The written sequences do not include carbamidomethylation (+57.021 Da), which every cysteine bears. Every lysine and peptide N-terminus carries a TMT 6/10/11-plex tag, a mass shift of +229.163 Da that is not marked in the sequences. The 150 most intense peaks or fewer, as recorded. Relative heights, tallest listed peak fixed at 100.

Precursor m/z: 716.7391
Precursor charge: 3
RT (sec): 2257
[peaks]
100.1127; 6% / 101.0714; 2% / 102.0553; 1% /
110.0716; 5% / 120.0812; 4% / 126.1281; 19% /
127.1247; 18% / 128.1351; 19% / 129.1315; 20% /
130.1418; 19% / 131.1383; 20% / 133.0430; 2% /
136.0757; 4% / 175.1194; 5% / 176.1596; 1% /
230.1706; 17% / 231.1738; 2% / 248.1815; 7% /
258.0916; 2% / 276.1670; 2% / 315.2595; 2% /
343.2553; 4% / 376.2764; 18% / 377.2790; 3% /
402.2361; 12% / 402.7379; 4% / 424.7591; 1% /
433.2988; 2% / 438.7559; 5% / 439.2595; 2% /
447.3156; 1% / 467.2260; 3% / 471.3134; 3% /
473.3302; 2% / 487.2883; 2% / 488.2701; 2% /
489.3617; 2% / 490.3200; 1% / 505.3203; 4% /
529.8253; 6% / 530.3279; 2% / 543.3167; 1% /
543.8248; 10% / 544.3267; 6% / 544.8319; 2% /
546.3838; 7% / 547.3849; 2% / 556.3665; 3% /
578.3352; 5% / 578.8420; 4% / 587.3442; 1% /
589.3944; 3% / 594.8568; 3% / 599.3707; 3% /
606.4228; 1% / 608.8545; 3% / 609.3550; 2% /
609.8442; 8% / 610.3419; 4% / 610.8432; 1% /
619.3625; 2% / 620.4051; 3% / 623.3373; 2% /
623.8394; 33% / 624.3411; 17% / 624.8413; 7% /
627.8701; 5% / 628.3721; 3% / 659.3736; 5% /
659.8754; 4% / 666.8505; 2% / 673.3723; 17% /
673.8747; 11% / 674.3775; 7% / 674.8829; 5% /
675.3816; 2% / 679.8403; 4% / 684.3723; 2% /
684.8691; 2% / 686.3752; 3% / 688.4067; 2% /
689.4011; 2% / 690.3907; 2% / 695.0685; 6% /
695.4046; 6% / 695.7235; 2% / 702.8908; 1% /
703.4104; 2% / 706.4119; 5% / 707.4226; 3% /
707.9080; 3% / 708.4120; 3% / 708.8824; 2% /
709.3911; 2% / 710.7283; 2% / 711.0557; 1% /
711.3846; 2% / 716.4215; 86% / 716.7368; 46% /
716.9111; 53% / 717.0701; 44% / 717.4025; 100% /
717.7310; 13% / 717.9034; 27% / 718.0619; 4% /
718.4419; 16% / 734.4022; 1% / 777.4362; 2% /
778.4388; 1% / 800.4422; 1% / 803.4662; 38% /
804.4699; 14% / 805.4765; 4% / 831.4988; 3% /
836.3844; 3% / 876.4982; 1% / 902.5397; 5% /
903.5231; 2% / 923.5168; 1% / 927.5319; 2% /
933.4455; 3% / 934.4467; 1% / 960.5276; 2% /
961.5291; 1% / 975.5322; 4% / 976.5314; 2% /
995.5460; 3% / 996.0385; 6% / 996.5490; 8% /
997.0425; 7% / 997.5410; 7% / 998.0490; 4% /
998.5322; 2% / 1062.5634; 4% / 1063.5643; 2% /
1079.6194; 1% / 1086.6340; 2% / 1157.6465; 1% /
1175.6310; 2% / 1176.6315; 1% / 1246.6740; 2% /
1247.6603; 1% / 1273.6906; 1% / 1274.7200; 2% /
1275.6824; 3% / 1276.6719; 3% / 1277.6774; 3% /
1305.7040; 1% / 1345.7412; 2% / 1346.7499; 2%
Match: EKCPICVPCGLK (prob. 99%)
Monoisotopic mass: 2147.1874 Da; Mass error: +3.8 ppm; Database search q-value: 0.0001; Measured neutral mass: 2147.195 Da
Peaks accounted for: immonium E 102.0553; tag reporter 126.1281; tag reporter 127.1247; tag reporter 128.1351; tag reporter 129.1315; tag reporter 130.1418; tag reporter 131.1383; immonium C(cam) 133.0430; whole tag 230.1706; whole tag+i 231.1738; internal-CP 258.0916; y1 376.2764; y1+i 377.2790; y5^2 402.2361; y5^2+i 402.7379; b3^2 438.7559; b3^2+i 439.2595; b4^2 487.2883; y2 489.3617; b5^2 543.8248; b5^2+i 544.3267; b5^2+2i 544.8319; y3 546.3838; y3+i 547.3849; b6^2 623.8394; b6^2+i 624.3411; b6^2+2i 624.8413; b7^2 673.3723; b7^2+i 673.8747; b7^2+2i 674.3775; b7^2+3i 674.8829; y4-18 688.4067; y4 706.4119; prec-18^3 710.7283; prec^3 716.7368; prec^3+i 717.0701; prec^3+2i 717.4025; prec^3+3i 717.7310; y5 803.4662; y5+i 804.4699; y5+2i 805.4765; b3 876.4982; y6 902.5397; y7 1062.5634; y7+i 1063.5643; b5 1086.6340; b6 1246.6740; b7 1345.7412; b7+i 1346.7499

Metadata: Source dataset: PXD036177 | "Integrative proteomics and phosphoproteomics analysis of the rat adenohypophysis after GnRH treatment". The sample was obtained from Rattus norvegicus. Sample details: material: adenohypophysis; multiplexed conditions: negative control and GnRH (gonadorelin) treated. Proteolytic enzyme: trypsin. MS2 spectra: HCD, acquired on Q Exactive HF.